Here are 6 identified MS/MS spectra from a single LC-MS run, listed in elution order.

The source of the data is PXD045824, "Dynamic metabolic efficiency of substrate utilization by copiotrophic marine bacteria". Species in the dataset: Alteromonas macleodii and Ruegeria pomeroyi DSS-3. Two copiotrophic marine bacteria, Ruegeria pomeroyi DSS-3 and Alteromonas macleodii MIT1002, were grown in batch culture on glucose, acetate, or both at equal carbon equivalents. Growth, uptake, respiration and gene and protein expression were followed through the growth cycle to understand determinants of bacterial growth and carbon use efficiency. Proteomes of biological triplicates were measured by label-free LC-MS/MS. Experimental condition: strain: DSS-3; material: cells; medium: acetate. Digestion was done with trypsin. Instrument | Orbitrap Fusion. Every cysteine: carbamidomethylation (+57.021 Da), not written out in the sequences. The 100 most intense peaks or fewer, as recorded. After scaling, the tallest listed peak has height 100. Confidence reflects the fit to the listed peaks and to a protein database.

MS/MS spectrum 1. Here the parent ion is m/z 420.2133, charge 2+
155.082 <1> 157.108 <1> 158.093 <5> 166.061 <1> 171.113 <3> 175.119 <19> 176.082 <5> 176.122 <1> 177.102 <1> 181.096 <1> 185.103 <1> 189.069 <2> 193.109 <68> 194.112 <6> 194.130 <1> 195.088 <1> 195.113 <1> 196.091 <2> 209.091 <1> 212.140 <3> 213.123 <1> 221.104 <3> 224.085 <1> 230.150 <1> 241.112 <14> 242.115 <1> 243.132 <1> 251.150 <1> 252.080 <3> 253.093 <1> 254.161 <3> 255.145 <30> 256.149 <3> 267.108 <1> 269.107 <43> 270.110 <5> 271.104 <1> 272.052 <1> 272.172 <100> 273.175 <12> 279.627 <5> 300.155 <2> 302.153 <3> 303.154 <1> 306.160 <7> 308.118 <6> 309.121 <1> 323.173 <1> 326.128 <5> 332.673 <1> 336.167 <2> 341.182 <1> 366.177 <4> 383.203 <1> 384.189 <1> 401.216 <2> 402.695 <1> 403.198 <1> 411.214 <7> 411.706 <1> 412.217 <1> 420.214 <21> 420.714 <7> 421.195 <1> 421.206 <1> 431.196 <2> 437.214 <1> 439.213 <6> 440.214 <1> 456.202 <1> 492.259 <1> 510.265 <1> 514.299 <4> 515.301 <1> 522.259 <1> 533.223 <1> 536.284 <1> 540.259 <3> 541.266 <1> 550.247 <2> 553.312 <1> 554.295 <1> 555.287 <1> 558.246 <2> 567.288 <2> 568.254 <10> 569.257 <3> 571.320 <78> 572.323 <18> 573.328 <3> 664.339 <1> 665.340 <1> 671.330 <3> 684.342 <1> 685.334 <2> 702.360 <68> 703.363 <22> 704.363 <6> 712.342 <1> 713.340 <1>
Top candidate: HMGLEPR (prob. 99%)
Interpreted peaks: 175.119 is y1; 272.172 is y2; 401.216 is y3; 514.299 is y4; 571.320 is y5; 702.360 is y6; 269.107 is b2; 326.128 is b3; 439.213 is b4; 568.254 is b5; 157.108 is y1-H2O; 158.093 is y1-NH3; 254.161 is y2-H2O; 255.145 is y2-NH3; 383.203 is y3-H2O; 384.189 is y3-NH3; 553.312 is y5-H2O; 554.295 is y5-NH3; 685.334 is y6-NH3; 308.118 is b3-H2O; 550.247 is b5-H2O; 241.112 is a2; 411.214 is a4; 540.259 is a5; 420.214 is parent++; 171.113 is int GL; 189.069 is int MG; 243.132 is int LE; 300.155 is int GLE; 302.153 is int MGL; 431.196 is int MGLE; 176.122 is y1 13C; 242.115 is a2 13C; 256.149 is y2-NH3 13C; 270.110 is b2 13C; 273.175 is y2 13C; 303.154 is int MGL 13C; 309.121 is b3-H2O 13C; 412.217 is a4 13C; 420.714 is parent++ 13C; 440.214 is b4 13C; 515.301 is y4 13C; 541.266 is a5 13C; 569.257 is b5 13C; 572.323 is y5 13C; 573.328 is y5 13C2; 703.363 is y6 13C; 704.363 is y6 13C2

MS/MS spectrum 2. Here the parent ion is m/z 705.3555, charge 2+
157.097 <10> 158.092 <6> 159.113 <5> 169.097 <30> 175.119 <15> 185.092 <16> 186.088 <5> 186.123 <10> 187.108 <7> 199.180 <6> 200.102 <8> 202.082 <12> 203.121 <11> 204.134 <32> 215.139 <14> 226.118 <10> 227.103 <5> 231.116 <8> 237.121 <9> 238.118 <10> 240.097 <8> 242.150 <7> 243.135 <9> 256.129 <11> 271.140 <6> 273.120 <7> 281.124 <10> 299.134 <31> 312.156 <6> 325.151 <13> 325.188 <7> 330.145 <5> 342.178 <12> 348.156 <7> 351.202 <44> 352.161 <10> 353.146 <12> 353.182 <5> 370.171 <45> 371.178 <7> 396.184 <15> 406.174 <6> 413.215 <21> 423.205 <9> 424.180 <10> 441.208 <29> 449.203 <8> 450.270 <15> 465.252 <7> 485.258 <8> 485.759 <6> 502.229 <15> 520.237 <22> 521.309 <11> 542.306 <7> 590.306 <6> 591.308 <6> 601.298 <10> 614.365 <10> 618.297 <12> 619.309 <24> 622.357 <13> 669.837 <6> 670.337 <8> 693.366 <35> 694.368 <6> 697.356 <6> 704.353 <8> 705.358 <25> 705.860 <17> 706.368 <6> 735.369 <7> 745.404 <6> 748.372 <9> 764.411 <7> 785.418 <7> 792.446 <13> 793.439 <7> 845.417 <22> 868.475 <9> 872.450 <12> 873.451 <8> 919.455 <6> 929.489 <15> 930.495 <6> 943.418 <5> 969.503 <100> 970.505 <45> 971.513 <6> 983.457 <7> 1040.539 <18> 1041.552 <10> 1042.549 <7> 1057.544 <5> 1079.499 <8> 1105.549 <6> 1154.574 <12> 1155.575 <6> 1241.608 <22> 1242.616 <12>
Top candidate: APSNAPSYTAVFGK (prob. 99%)
Interpreted peaks: 204.134 is y2; 351.202 is y3; 450.270 is y4; 521.309 is y5; 622.357 is y6; 785.418 is y7; 872.450 is y8; 969.503 is y9; 485.258 is y9++; 1040.539 is y10; 1154.574 is y11; 1241.608 is y12; 669.837 is y13++; 169.097 is b2; 256.129 is b3; 370.171 is b4; 441.208 is b5; 186.123 is y2-H2O; 187.108 is y2-NH3; 238.118 is b3-H2O; 352.161 is b4-H2O; 353.146 is b4-NH3; 424.180 is b5-NH3; 943.418 is b10-NH3; 342.178 is a4; 413.215 is a5; 705.358 is parent++; 157.097 is int PS-CO; 158.092 is int NA-CO; 185.092 is int PS; 186.088 is int NA; 202.082 is int SN; 273.120 is int SNA; 281.124 is int PSN-H2O; 299.134 is int PSN; 330.145 is int PSY-H2O; 348.156 is int PSY; 449.203 is int PSYT; 520.237 is int PSYTA; 619.309 is int PSYTAV; 371.178 is b4 13C; 485.759 is y9++ 13C; 670.337 is y13++ 13C; 705.860 is parent++ 13C; 706.368 is parent++ 13C2; 873.451 is y8 13C; 970.505 is y9 13C; 971.513 is y9 13C2; 1155.575 is y11 13C; 1242.616 is y12 13C

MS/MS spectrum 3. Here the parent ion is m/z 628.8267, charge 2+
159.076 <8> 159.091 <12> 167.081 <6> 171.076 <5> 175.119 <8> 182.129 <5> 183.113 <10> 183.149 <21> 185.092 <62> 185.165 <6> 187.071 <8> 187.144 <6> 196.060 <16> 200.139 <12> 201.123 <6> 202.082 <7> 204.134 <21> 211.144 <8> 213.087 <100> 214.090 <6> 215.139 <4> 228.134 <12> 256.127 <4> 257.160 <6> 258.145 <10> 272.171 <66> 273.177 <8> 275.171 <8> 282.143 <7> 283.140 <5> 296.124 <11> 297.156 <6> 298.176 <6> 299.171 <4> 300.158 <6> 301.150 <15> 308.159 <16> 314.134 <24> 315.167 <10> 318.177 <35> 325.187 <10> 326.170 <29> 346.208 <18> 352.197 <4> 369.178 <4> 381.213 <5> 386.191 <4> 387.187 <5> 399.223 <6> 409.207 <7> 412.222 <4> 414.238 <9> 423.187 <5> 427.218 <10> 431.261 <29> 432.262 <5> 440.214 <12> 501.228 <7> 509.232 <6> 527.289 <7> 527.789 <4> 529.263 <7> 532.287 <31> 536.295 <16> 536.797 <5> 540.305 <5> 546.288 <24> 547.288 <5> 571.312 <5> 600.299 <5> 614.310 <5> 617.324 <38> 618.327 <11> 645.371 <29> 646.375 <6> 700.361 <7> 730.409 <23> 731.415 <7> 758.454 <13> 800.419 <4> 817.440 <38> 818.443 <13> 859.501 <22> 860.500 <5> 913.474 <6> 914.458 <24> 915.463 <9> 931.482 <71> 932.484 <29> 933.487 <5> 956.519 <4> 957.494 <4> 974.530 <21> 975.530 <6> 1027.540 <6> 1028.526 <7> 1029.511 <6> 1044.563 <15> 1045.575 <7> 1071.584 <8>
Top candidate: DPINSLADLNGK (prob. 99%)
Interpreted peaks: 204.134 is y2; 318.177 is y3; 431.261 is y4; 546.288 is y5; 617.324 is y6; 730.409 is y7; 817.440 is y8; 931.482 is y9; 1044.563 is y10; 571.312 is y11++; 213.087 is b2; 326.170 is b3; 440.214 is b4; 301.150 is y3-NH3; 414.238 is y4-NH3; 529.263 is y5-NH3; 600.299 is y6-NH3; 300.158 is y6-H2O++; 800.419 is y8-NH3; 913.474 is y9-H2O; 914.458 is y9-NH3; 1027.540 is y10-NH3; 308.159 is b3-H2O; 423.187 is b4-NH3; 509.232 is b5-H2O; 185.092 is a2; 298.176 is a3; 183.113 is int SL-H2O; 183.149 is int PI-CO; 200.139 is int IN-CO; 201.123 is int SL; 202.082 is int NS; 211.144 is int PI; 228.134 is int IN; 297.156 is int INS-H2O; 315.167 is int INS; 325.187 is int PIN; 387.187 is int SLAD; 214.090 is b2 13C; 432.262 is y4 13C; 547.288 is y5 13C; 618.327 is y6 13C; 731.415 is y7 13C; 818.443 is y8 13C; 915.463 is y9-NH3 13C; 932.484 is y9 13C; 933.487 is y9 13C2; 1045.575 is y10 13C
Looks chimeric with: ADPDTIIWAQK/2 at m/z 629.33, with 187.071 is b2; 275.171 is y2; 346.208 is y3; 532.287 is y4; 645.371 is y5; 758.454 is y6; 859.501 is y7; 974.530 is y8; 1071.584 is y9

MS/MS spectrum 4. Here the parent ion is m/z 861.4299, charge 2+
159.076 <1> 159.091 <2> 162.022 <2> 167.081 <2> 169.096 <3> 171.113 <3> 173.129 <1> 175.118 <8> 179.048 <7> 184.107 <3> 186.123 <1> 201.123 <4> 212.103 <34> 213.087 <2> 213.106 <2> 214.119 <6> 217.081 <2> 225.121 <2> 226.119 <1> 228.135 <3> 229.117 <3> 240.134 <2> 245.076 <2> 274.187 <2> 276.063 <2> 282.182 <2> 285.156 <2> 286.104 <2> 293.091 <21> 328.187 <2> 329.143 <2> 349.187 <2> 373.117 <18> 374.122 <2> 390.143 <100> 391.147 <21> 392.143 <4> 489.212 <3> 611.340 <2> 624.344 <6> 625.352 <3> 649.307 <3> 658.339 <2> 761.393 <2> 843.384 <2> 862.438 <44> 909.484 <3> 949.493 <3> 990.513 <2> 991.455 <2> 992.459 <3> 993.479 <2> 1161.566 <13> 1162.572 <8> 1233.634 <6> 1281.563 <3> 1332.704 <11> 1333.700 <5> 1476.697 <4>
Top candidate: YKETSLGGLAVNVPNC (prob. 90%)
Interpreted peaks: 179.048 is y1; 293.091 is y2; 390.143 is y3; 489.212 is y4; 949.493 is b9; 1233.634 is b12; 1332.704 is b13; 276.063 is y2-NH3; 373.117 is y3-NH3; 658.339 is b13-NH3++; 171.113 is int LG; 173.129 is int SL-CO; 184.107 is int PN-CO; 186.123 is int VN-CO; 201.123 is int SL; 212.103 is int PN; 214.119 is int VN; 228.135 is int LGG; 285.156 is int AVN; 213.106 is int PN 13C; 374.122 is y3-NH3 13C; 391.147 is y3 13C; 1333.700 is b13 13C

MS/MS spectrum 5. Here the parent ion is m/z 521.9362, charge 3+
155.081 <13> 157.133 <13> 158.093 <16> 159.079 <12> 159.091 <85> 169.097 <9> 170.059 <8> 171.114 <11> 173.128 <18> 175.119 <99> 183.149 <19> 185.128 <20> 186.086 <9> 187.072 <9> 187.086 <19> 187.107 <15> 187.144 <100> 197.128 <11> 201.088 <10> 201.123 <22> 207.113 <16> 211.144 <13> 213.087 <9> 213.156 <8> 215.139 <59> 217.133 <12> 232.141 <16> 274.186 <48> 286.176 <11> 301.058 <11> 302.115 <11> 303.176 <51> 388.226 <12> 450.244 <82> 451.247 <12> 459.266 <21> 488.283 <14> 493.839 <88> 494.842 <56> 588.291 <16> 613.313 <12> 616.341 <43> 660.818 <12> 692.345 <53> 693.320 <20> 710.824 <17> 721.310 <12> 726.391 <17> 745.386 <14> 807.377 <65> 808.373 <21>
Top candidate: TLVSVAWDGGQFGAR (prob. 90%)
Interpreted peaks: 175.119 is y1; 303.176 is y3; 450.244 is y4; 692.345 is y7; 807.377 is y8; 215.139 is b2; 158.093 is y1-NH3; 197.128 is b2-H2O; 187.144 is a2; 169.097 is int VS-H2O; 171.114 is int VA; 186.086 is int GQ; 187.107 is int VS; 286.176 is int VSV; 302.115 is int WD; 159.091 is Imm-W; 451.247 is y4 13C; 808.373 is y8 13C

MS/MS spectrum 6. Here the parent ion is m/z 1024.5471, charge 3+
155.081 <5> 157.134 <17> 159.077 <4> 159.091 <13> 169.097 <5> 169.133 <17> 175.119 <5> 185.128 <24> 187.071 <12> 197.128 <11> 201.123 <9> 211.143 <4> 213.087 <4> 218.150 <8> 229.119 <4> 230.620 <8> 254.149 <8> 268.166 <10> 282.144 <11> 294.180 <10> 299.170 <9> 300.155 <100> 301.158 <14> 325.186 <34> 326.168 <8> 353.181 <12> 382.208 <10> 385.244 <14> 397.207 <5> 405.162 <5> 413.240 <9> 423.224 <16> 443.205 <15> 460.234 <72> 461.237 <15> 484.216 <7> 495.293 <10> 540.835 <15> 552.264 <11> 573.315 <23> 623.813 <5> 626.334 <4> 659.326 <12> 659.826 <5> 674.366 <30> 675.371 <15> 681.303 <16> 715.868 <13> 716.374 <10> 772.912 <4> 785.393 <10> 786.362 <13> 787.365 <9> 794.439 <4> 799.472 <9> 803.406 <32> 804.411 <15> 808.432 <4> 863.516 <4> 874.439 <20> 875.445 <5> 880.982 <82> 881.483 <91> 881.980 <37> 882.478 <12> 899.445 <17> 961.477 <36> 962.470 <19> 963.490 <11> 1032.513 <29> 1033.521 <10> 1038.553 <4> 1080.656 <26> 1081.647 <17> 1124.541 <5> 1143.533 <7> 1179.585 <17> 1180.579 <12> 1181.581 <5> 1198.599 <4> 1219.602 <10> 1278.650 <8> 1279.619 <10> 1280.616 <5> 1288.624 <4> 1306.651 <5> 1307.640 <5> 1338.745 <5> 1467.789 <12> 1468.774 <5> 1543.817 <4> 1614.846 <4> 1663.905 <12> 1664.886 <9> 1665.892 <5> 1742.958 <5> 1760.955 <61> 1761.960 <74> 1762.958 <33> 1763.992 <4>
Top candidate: ALDLPVQGLMCIPPVEEEPALHFALLAK (prob. 99%)
Interpreted peaks: 218.150 is y2; 1080.656 is y10; 540.835 is y10++; 1338.745 is y12; 1467.789 is y13; 1663.905 is y15; 1760.955 is y16; 880.982 is y16++; 185.128 is b2; 300.155 is b3; 413.240 is b4; 794.439 is b8; 1198.599 is b11; 201.123 is y2-NH3; 1742.958 is y16-H2O; 282.144 is b3-H2O; 157.134 is a2; 385.244 is a4; 294.180 is int PPV; 299.170 is int QGL; 325.186 is int PVQ; 382.208 is int PVQG; 405.162 is int LMC; 423.224 is int PPVE; 495.293 is int PVQGL; 552.264 is int PPVEE; 626.334 is int PVQGLM; 301.158 is b3 13C; 881.483 is y16++ 13C; 881.980 is y16++ 13C2; 882.478 is y16++ 13C3; 1761.960 is y16 13C; 1762.958 is y16 13C2